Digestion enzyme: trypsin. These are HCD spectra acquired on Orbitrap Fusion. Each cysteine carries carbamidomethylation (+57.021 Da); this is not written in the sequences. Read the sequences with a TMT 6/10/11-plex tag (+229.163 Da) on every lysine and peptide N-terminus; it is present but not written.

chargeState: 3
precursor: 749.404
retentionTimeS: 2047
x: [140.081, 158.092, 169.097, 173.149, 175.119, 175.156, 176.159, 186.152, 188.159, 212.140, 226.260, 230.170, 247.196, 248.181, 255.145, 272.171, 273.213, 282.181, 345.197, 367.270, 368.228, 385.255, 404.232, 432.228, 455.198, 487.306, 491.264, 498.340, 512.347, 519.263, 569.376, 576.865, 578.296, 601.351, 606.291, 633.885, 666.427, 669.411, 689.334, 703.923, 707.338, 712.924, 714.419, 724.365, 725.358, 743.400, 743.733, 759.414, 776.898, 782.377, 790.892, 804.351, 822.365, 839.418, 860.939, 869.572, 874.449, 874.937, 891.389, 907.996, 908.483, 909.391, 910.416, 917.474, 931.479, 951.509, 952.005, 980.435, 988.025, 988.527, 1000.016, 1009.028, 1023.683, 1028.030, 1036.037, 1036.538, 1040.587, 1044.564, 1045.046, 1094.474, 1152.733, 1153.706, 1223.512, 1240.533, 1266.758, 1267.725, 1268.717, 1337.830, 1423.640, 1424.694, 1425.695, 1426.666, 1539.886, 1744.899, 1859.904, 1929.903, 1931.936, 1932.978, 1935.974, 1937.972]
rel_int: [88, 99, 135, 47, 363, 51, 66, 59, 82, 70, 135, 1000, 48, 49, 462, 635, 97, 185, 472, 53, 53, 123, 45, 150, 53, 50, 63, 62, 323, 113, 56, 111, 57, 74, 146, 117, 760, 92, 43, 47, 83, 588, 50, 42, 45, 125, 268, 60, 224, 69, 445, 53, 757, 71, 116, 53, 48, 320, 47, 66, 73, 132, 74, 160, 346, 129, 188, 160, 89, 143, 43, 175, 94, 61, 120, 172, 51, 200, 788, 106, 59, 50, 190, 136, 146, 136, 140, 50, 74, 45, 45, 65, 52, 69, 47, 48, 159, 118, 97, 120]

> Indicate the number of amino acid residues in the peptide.
Residues: 17.

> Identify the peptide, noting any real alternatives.
DSSSTDSANEKPALIPR
Confidence: secure, 99%

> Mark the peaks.
tag ion (230.170), y6+ (666.427), b6+ (822.365), y2+ (272.171), y11++ (712.924), b1+ (345.197), y2-NH3+ (255.145), b11++ (790.892), y1+ (175.119), b14++ (931.479), y7++ (512.347), b13++ (874.937), precursor-NH3+++ (743.733), b10+ (1223.512), y16++ isotope (952.005), internal-PAL (282.181), b16++ (1036.538), b8+ (980.435), b2+ (432.228), b4+ (606.291), y9+ (1266.758), b15++ isotope (988.527), internal-PA (169.097), b7+ (909.391), y16++ (951.509), precursor-H2O+++ (743.400), y3+ (385.255), y9++ (633.885), b3+ (519.263), y8++ (576.865), b9+ (1094.474), y1-NH3+ (158.092), y7+ (1023.683), y10++ (669.411), b15++ (988.025), b5+ (707.338), internal-NEK (601.351), b12++ (839.418), b11-NH3++ (782.377), y15++ (907.996), a3+ (491.264), y4+ (498.340), b16-NH3++ (1028.030), y8+ (1152.733), a4+ (578.296), y5+ (569.376), y3-NH3+ (368.228), b6-H2O+ (804.351), internal-EK (487.306), y11-H2O++ (703.923), b7-H2O+ (891.389), a2+ (404.232), b5-H2O+ (689.334)

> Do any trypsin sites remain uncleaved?
No missed sites.